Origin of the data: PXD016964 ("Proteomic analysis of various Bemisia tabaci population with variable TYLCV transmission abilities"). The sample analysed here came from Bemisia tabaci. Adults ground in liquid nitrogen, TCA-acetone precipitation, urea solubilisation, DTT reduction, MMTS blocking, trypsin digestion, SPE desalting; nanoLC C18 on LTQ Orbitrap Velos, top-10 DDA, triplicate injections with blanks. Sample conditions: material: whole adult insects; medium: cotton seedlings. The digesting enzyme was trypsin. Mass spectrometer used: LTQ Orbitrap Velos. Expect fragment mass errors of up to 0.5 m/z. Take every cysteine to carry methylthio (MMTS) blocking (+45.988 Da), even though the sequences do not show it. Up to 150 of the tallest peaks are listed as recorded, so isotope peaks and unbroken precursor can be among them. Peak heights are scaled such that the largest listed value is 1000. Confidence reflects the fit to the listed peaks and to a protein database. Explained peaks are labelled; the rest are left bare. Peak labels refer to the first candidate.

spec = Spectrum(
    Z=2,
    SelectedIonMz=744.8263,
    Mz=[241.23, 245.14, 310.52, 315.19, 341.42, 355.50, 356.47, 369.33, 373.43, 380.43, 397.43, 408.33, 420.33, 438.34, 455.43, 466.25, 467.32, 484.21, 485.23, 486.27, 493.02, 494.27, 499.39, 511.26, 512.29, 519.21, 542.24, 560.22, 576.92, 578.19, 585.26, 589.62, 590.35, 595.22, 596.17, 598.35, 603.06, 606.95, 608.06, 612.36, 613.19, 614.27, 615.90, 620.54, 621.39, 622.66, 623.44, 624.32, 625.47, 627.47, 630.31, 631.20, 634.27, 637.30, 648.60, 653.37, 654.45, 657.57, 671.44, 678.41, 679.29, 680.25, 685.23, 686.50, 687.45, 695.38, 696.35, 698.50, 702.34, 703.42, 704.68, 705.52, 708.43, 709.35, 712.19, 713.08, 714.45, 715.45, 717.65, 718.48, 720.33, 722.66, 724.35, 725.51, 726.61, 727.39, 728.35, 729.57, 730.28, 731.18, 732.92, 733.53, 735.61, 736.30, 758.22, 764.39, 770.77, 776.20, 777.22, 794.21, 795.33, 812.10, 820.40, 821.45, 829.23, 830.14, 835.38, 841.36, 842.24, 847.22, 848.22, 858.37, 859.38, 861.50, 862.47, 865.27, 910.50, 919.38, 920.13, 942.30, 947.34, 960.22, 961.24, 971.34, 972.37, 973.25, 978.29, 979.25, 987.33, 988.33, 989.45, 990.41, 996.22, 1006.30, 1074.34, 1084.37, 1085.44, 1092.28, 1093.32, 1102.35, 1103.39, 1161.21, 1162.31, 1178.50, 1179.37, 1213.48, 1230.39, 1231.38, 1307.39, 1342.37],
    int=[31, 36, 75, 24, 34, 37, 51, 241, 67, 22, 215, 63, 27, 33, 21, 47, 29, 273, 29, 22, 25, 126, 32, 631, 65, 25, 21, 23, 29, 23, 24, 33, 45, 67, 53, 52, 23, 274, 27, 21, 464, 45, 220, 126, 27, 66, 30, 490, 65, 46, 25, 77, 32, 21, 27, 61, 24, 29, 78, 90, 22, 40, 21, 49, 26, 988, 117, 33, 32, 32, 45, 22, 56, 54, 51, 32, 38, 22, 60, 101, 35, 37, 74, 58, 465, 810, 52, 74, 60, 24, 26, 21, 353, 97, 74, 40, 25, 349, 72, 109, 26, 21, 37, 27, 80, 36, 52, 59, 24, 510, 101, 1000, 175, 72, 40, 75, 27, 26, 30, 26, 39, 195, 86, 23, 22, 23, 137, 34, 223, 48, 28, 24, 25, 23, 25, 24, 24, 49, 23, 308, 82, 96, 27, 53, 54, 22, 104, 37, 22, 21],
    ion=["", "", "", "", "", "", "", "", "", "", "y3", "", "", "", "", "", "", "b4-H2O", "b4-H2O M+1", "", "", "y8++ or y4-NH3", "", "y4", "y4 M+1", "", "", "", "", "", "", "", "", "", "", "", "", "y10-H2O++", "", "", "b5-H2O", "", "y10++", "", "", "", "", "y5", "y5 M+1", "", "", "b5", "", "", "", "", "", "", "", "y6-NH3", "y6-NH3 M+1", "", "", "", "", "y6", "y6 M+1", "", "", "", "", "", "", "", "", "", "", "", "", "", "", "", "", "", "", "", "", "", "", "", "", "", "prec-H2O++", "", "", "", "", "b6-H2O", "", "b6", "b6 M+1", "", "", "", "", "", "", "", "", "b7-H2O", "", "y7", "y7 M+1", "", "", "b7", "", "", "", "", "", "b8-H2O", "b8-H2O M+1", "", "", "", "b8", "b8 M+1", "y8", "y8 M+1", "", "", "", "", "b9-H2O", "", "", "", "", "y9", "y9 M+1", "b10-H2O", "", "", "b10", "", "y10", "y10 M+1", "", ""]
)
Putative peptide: EEQDEYALNSYK (prob. 99%)
Elemental formula: C64H93N15O26
Precursor mass error: -2.4 ppm
Explained intensity: 58%
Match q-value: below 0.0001
Organism: Bemisia tabaci
Residues the ladder does not order: Y11-K12